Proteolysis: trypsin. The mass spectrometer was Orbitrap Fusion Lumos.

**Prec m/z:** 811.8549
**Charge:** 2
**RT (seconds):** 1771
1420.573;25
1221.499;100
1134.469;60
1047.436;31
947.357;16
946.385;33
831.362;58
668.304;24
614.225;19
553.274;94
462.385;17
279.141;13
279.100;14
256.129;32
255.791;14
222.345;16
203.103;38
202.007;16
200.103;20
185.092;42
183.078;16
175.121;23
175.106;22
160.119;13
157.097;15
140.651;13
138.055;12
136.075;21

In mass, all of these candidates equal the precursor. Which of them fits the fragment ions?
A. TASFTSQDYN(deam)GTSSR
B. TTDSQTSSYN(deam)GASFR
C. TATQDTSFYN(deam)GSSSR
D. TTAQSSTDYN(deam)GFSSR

D, peptide TTAQSSTDYN(deam)GFSSR.

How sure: high
Fragment matches: 1221.50 y11, 553.27 y5, 1134.47 y10, 831.36 y7, 185.09 b2-H2O, 203.10 b2, 946.39 y8, 256.13 b3-H2O, 1047.44 y9, 1420.57 y13, 668.30 y6, 175.12 y1, 175.11 a2, 136.08 imm(Y), 200.10 int(AQ), 279.10 int(DY)